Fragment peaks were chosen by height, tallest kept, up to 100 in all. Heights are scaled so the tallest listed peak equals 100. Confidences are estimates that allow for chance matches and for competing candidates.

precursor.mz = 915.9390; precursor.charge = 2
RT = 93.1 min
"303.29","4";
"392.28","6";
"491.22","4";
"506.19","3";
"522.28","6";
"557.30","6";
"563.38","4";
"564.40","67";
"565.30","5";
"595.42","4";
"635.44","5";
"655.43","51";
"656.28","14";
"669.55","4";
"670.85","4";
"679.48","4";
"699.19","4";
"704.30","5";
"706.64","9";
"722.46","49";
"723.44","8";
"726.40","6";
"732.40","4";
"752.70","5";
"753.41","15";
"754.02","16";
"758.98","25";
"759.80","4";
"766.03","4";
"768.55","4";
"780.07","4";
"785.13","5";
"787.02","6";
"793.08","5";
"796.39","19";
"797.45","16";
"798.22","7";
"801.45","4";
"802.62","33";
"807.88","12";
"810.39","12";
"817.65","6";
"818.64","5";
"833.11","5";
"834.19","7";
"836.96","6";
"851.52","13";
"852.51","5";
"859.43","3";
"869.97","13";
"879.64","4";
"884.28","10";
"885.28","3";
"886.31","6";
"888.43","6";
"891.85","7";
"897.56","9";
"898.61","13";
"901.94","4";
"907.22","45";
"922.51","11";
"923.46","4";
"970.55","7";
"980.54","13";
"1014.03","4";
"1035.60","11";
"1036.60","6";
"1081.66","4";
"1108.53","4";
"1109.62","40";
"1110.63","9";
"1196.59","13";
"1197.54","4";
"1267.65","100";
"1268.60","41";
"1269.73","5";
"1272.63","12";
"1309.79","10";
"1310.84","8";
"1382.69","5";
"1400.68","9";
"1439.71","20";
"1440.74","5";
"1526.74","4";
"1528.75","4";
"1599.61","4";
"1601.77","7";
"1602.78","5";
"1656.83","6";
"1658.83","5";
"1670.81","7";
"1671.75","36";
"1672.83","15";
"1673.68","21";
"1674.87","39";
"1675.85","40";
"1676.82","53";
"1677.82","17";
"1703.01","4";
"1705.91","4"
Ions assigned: -
Shortlist: unidentified
Precursor neutral mass: 1829.863 Da

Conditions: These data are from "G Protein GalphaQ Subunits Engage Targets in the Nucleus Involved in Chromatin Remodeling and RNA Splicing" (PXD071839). The biological material was derived from Homo sapiens. The sample: strain: HEK293A; material: cells; extract: streptavidin pulldown of biotinylated proteins; multiplexed conditions: Galphaq(Q209L)-TurboID, Galphaq(wild type)-TurboID, TurboID-CaaX control. Peptides were generated by digestion with trypsin. Which instrument and fragmentation? Orbitrap Fusion and CID. Fragment tolerance: 0.5 m/z.